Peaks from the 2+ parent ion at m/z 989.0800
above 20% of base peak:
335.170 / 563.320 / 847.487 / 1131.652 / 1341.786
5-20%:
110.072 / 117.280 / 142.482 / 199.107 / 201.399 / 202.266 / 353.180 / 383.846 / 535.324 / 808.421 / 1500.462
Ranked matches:
1. LGIPGPTPLPLLGNVLSYR, probability 0.90
Modifications: none; Chemical formula: C93H153N23O24; Error: -0.2 ppm; Bonds covered: 5 of 18; Species: Homo sapiens
Peaks accounted for: 808.421 = y7, 1131.652 = y10, 1341.786 = y12, 847.487 = y16 2+, 535.324 = b6, 199.107 = internal PT, 353.180 = internal PGPT, 563.320 = internal PGPTPL

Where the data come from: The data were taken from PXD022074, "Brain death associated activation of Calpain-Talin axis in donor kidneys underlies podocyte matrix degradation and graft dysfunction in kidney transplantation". organism=Homo sapiens. Sample details: run type: fraction series; material: kidney cortex biopsy, pooled; fraction: gel slice 13. Digestion: trypsin. Data were collected on Q Exactive HF.